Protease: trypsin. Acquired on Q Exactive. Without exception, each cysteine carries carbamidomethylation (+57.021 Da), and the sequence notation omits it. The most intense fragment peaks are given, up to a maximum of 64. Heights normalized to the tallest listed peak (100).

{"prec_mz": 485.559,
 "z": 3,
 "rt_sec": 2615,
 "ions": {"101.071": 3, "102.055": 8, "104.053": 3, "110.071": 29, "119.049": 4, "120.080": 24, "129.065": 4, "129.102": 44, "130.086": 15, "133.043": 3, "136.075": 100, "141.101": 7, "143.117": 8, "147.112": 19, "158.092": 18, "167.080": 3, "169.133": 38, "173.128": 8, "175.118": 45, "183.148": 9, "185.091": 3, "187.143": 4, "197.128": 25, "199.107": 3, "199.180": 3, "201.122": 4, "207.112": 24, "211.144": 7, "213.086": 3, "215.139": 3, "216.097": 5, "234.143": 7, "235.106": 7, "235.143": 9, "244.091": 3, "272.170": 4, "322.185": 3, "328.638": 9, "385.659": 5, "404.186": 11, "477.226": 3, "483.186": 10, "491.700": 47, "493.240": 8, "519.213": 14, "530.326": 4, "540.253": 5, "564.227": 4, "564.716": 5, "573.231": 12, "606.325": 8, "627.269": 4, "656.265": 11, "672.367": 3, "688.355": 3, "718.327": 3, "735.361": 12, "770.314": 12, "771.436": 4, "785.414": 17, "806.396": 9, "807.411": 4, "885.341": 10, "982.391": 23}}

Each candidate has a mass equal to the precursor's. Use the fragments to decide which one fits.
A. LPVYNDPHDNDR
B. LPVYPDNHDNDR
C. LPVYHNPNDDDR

Best fit: B

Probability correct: 99%
Peaks accounted for: 110.071: H immonium, 136.075: Y immonium, 158.092: y1-NH3, 169.133: internal PV-CO, 175.118: y1, 183.148: a2, 185.091: internal PD-CO, 197.128: internal PV, 211.144: b2, 213.086: internal PD, 328.638: y5²⁺, 385.659: y6²⁺, 404.186: y3, 483.186: y8-NH3²⁺, 491.700: y8²⁺, 519.213: y4, 564.227: y9-H2O²⁺, 564.716: y9-NH3²⁺, 573.231: y9²⁺, 656.265: y5, 770.314: y6, 885.341: y7, 982.391: y8